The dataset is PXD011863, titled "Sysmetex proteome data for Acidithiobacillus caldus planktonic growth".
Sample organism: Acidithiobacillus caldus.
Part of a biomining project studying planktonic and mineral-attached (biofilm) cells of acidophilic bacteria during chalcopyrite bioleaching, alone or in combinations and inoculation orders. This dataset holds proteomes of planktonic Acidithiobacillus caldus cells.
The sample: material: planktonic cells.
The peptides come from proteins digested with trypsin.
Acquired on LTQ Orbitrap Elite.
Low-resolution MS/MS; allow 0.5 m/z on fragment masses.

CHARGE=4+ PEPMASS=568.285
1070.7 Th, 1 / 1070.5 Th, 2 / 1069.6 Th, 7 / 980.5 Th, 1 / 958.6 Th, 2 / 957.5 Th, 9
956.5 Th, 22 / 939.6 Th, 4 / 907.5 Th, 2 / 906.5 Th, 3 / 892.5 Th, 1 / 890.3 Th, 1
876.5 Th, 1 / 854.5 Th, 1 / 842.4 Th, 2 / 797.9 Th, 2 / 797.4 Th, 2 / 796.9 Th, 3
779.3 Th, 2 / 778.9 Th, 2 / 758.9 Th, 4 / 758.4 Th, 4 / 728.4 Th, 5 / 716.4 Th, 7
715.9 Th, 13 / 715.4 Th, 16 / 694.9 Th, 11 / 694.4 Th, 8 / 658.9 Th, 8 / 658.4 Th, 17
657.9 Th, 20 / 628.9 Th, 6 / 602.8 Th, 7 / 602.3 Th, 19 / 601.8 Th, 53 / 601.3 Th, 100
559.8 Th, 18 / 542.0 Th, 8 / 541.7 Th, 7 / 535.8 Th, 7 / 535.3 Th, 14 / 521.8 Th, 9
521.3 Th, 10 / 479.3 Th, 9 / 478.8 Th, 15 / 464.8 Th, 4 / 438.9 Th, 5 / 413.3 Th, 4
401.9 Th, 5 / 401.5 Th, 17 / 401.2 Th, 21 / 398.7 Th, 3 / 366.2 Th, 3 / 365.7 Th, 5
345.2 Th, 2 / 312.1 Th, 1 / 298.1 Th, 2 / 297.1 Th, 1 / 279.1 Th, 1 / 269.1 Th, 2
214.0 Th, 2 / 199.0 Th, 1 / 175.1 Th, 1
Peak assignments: 601.3 -> y10++; 401.2 -> y10+++; 657.9 -> y11++ +I; 715.4 -> y12++ +D; 796.9 -> y13++ +Y; 956.5 -> b8+; 478.8 -> b8++; 1069.6 -> b9+ +I; 535.3 -> b9++; 939.6 -> b8-NH3+; 957.5 -> b8+ isotope; 1070.5 -> b9+ isotope
Call: ITHVINYDIPNDTEAYVHR
Certainty: strong
Intensity explained: 43% | Bonds covered: 4 of 18 | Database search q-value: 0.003 | Source protein: ATP-dependent RNA helicase DeaD (deaD, A0A1E7YSS2) | Protein positions: 315-333 | Order not fixed by the main ion series: I1-N6, P10-R19